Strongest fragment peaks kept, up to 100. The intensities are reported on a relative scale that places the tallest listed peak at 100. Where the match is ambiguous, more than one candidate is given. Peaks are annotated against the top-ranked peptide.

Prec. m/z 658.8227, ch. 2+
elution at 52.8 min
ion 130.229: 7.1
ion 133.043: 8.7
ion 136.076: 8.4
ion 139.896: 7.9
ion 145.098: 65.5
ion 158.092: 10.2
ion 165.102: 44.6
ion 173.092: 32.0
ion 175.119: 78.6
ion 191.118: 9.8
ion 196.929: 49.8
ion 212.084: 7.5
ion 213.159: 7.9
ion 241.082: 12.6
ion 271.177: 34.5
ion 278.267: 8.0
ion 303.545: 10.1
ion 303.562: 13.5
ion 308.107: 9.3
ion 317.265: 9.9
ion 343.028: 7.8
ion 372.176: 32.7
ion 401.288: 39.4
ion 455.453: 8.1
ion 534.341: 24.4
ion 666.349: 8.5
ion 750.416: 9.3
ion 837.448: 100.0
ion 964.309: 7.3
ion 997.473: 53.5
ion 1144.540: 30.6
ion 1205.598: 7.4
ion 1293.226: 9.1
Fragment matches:
ion	m/z
imm C(cam)	133.043
a2+	145.098
y1-NH3+	158.092
b2+	173.092
y1+	175.119
int. VI	213.159
y2-NH3+	271.177
int. FC(+57.02)	308.107
y4+	534.341
y6+	750.416
y7+	837.448
y8+	997.473
y9+	1144.540
Likeliest peptide: TAFC(+57.02)SSEFVIR
Estimated probability: 99%
Chemical formula: C58H89N15O18S; Monoisotopic mass: 1315.6231 Da; Error: +5.9 ppm; Bond coverage: 6 of 10; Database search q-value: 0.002; Protein: Metalloproteinase inhibitor 1 (TIMP1, O02722); Organism: Equus caballus; Observed mass: 1315.631 Da; Termini: one end was not made by the enzyme; Order not shown by the fragments: T1-A2, S6-E7, F8-I10

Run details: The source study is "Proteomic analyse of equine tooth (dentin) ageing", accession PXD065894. The material is from Equus caballus. Recorded for this sample: material: dentin. Proteins were cut into peptides with trypsin. What were the spectra measured on? Q Exactive HF.